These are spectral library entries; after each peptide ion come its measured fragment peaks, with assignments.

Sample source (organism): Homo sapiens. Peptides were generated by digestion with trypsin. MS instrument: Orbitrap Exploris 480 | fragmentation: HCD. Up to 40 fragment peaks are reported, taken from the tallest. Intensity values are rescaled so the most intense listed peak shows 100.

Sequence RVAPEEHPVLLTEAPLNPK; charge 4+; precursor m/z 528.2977
120.081 24 b2-NH3++
129.102 13 y1-H2O
136.076 13
147.113 13 y1
226.082 12
227.291 13
227.299 60
244.093 11
244.166 51 y2
249.160 11
284.676 38 y5++
323.099 9
325.187 8 int(PLN)
328.196 7
340.126 32
358.136 9
358.209 8 y3
454.303 15
459.199 11
471.293 7 y4
493.277 8
494.273 15
508.270 26 b9++
551.356 100
564.812 59 b10++
568.346 63 y5
621.354 25 b11++
639.382 17 y6
661.296 8
661.796 15
662.873 46 b12-H2O++
672.378 8
698.423 14
709.351 25
727.393 12 b13-H2O++
736.400 10 b13++
736.900 17 b13++ isotope
768.424 11 y7
812.466 14
819.412 11 b7
Posterior probability: 99%

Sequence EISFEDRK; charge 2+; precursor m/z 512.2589
120.081 24 Imm-F
129.066 8
129.102 25 y1-H2O
130.050 8
130.086 9 y1-NH3
136.076 13
147.076 13
147.113 10 y1
157.097 7
169.134 7
173.092 12
175.119 13
185.092 13
197.129 22
201.123 40 int(IS)
203.066 9
203.103 88
207.113 12
212.103 10
215.139 72 a2
227.294 100
227.302 35
243.134 18 b2
254.150 11
290.135 15
303.214 17 y2
317.182 9
347.680 18 y5++
391.196 27 y6++
479.744 7
503.254 71 prec-H2O++
504.213 7
547.284 21 y4
652.305 9
653.290 19
680.336 11
694.352 18 y5
707.357 17
751.372 13
781.384 93 y6
Posterior probability: 99%